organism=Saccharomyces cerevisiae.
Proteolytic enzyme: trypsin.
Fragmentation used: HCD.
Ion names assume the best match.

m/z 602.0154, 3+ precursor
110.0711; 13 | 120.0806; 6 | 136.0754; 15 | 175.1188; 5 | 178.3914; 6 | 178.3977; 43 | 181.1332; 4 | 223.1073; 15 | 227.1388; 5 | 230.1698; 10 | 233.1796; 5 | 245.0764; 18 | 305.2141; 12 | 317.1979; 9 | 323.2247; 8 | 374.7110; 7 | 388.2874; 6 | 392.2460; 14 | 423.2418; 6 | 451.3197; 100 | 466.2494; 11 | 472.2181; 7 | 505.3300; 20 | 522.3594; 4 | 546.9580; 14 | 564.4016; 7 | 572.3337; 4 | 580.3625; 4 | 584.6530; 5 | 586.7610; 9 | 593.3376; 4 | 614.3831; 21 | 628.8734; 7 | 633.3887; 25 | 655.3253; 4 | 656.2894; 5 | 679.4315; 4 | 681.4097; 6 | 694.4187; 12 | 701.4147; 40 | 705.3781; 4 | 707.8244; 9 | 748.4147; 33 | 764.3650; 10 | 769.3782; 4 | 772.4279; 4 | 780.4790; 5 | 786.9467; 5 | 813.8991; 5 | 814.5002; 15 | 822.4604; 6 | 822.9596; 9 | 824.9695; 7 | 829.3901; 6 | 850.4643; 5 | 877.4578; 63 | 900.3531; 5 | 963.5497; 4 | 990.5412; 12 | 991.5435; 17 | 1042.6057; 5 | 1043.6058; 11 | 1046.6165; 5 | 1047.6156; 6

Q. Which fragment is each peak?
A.
y1 +K[TMTpro]	451.32
y2 +Y	614.38
y3 +S	701.41
y4 +L	814.50
b1 +[TMTpro]-S	392.25
b2 +L	505.33
b3 +Q	633.39
b4 +D	748.41
b5 +E	877.46
b6 +I	990.54
int DE	245.08
Imm-Y	136.08
whole tag	305.21

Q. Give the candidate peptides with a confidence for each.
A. [TMTpro]-SLQDEILSYK[TMTpro] (99%)